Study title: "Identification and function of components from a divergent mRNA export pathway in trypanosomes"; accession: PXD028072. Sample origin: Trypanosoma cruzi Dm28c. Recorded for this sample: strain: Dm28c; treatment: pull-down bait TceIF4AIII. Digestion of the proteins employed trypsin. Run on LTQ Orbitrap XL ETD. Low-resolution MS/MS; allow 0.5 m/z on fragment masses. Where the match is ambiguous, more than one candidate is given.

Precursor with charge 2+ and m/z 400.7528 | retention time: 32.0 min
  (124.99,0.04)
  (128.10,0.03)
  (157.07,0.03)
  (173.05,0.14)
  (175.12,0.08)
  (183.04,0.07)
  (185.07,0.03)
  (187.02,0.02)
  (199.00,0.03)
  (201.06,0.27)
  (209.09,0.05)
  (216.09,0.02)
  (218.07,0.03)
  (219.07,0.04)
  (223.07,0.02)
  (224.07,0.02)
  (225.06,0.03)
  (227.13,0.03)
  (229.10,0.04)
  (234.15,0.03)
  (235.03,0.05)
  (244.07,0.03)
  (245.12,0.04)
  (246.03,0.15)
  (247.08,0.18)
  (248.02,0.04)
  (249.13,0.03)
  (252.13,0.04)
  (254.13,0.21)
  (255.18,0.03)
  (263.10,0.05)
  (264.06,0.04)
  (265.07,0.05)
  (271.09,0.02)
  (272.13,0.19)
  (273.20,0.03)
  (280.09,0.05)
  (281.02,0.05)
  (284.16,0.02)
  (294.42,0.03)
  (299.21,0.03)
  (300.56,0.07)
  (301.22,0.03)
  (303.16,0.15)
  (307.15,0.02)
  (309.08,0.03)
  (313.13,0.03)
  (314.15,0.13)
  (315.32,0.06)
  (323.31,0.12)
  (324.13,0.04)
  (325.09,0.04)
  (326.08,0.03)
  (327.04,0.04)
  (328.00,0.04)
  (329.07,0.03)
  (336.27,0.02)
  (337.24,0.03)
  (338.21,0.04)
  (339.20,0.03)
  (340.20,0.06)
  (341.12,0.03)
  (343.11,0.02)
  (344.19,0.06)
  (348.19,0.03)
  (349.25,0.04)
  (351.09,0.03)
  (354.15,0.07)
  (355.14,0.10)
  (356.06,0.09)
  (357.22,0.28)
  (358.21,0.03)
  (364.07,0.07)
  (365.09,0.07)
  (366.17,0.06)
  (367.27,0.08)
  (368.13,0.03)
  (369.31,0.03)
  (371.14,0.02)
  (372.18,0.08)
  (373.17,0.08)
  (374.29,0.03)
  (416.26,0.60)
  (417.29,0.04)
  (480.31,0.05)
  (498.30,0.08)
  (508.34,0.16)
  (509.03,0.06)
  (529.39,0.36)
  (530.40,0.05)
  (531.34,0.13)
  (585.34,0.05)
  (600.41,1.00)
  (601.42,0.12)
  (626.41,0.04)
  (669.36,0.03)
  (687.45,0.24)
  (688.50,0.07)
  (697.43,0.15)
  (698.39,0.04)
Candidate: LSALIQR
Match probability: 99%
Chemical formula: C35H65N11O10; Monoisotopic mass: 799.4916 Da; Precursor error: -0.7 ppm; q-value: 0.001; Protein match: RNA helicase (TCDM_04204, V5B1V6); Residues: 172-178
Annotation:
173.05 a(2)
175.12 y(1)
201.06 b(2)
254.13 b(3)-H2O
272.13 b(3)
303.16 y(2)
357.22 a(4)
367.27 b(4)-H2O
368.13 b(4)-H2O isotope
416.26 y(3)
417.29 y(3) isotope
480.31 b(5)-H2O
498.30 b(5)
529.39 y(4)
530.40 y(4) isotope
600.41 y(5)
601.42 y(5) isotope
626.41 b(6)
669.36 y(6)-H2O
687.45 y(6)
688.50 y(6) isotope